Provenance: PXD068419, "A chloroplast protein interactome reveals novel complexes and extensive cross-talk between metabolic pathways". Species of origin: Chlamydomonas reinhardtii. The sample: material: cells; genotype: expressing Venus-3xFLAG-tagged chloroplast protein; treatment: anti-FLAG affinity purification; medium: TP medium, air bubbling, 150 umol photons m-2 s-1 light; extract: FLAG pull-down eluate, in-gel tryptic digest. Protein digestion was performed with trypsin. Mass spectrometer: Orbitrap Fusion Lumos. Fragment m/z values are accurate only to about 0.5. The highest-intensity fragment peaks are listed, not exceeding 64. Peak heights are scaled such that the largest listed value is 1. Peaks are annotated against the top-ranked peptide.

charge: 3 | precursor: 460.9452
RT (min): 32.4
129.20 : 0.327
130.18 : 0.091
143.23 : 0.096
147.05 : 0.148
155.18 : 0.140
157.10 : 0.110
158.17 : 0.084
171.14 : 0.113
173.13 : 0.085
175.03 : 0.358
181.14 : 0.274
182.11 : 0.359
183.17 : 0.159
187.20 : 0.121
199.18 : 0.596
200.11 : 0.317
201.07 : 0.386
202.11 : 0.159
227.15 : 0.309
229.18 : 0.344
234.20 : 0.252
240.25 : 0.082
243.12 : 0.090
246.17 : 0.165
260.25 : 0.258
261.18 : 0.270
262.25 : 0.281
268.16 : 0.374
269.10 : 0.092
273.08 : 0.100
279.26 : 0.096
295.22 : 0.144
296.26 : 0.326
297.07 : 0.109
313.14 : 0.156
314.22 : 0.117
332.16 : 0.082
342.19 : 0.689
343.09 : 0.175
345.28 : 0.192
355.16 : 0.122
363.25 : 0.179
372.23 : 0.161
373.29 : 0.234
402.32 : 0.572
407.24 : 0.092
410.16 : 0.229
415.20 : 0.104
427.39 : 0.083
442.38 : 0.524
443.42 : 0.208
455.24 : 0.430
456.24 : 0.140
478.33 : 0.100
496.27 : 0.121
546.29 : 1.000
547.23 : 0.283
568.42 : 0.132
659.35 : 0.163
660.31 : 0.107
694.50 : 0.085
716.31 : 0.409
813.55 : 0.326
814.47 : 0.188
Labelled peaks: 175.03 [y1]; 246.17 [y2]; 345.28 [y3]; 173.13 [y3++]; 402.32 [y4]; 546.29 [y6]; 659.35 [y7]; 716.31 [y8]; 813.55 [y9]; 407.24 [y9++]; 227.15 [b2]; 342.19 [b3]; 157.10 [y1-H2O]; 199.18 [a2]; 568.42 [b5 or b12++]; 547.23 [y6 13C]; 814.47 [y9 13C]
Proposed peptides: {"ILDILPGISGGVAR": 0.99}
Modifications: none | Elemental formula: C62H109N17O18 | Calculated monoisotopic mass: 1379.8136 Da | Precursor mass error: +0.1 ppm | Bonds covered: 10 of 13 | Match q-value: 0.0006 | Neutral mass: 1379.814 Da | Stretches of unproven order: S9-G10